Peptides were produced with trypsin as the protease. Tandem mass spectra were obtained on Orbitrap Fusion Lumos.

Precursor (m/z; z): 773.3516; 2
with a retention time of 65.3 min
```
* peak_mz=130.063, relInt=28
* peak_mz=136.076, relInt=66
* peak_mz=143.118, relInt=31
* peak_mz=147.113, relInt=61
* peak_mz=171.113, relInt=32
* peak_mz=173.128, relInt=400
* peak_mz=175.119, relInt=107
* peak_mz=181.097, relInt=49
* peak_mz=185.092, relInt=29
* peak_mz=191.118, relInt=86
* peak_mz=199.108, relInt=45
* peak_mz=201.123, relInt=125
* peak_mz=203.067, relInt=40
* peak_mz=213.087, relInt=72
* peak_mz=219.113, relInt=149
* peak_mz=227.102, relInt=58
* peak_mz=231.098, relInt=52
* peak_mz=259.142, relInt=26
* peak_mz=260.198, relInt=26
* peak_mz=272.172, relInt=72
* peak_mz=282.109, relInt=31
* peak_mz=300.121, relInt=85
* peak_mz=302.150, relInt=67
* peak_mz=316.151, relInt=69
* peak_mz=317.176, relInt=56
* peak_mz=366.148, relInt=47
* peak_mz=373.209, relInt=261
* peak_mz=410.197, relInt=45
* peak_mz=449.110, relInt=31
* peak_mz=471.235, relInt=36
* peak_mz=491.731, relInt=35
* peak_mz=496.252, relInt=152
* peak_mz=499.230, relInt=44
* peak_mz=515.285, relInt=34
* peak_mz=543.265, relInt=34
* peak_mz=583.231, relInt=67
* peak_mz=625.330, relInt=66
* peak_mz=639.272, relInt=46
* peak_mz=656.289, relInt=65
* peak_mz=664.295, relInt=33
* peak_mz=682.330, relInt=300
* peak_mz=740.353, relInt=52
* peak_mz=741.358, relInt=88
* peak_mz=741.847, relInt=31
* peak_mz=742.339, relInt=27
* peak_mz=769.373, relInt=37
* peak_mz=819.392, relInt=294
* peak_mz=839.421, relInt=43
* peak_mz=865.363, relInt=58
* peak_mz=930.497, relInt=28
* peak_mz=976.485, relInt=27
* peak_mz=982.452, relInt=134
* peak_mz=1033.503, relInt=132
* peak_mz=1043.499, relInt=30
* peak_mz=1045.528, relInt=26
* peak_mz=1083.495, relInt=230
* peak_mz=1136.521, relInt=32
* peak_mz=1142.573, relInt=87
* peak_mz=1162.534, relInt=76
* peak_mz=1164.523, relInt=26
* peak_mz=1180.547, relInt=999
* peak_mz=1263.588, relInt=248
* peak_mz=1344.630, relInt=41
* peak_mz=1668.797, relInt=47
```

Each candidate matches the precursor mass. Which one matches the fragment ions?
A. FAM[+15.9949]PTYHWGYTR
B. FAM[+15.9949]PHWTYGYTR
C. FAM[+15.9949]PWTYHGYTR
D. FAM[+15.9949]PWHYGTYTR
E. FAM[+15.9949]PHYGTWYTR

The answer is A. A count of matched b and y ions gives 12 for A, 7 for B, 7 for C, 6 for D and 6 for E.

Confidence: 0.99
Fragment ions: [(136.076, "Imm-Y"), (171.113, "int PT-28"), (175.119, "y(1)"), (181.097, "int PT-18"), (191.118, "a(2)"), (199.108, "int PT"), (219.113, "b(2)"), (259.142, "y(2)-17"), (302.150, "b(3)-64"), (366.148, "b(3)"), (410.197, "y(6)^2"), (491.731, "y(7)^2"), (496.252, "y(4)"), (499.230, "int PTYH"), (664.295, "y(10)^2"), (682.330, "y(5)"), (819.392, "y(6)"), (982.452, "y(7)"), (1083.495, "y(8)"), (1162.534, "y(9)-18"), (1180.547, "y(9)"), (1263.588, "y(10)-64")]